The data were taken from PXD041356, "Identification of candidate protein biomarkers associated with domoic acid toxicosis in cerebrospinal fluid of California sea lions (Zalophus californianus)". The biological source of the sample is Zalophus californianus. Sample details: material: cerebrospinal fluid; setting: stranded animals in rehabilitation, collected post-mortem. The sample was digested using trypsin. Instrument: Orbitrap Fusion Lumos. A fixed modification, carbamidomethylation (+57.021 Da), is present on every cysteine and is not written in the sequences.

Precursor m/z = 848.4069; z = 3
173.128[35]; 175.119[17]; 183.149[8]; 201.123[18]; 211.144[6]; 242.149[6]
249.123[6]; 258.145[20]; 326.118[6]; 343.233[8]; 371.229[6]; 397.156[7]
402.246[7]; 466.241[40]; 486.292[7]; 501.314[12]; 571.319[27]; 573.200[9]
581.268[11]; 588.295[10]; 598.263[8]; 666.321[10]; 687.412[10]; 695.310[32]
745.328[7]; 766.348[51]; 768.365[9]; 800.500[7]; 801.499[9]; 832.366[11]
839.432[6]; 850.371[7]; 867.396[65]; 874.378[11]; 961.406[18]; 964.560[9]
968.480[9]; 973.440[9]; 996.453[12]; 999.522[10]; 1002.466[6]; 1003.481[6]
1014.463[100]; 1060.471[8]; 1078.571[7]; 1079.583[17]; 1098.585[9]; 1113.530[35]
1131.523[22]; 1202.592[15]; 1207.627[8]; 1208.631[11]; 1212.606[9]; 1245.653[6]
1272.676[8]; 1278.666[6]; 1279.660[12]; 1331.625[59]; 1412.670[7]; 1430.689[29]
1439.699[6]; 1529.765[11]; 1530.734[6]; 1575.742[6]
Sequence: SLGISPFHEYAEVVFTANDSGFR, probability 90%
Mods: none; Share of listed intensity explained: 64%; Bonds covered: 16 of 22; From protein: Transthyretin (TTR, A0A6J2BQ58); Location: 101-123; Residues whose order the peaks leave open: S1-L2, S5-H8, S20-F22
Ion assignments: 173.128 (a2), 175.119 (y1), 201.123 (b2), 249.123 (internal FT), 258.145 (b3), 343.233 (a4), 371.229 (b4), 466.241 (y4), 581.268 (y5), 666.321 (b12++), 695.310 (y6), 745.328 (internal PFHEYA), 766.348 (y7), 839.432 (b8), 850.371 (y8-NH3), 867.396 (y8), 968.480 (b9), 996.453 (y9-H2O), 1014.463 (y9), 1113.530 (y10), 1202.592 (b11), 1212.606 (y11), 1331.625 (b12), 1412.670 (y13), 1430.689 (b13), 1529.765 (b14), 1575.742 (y14)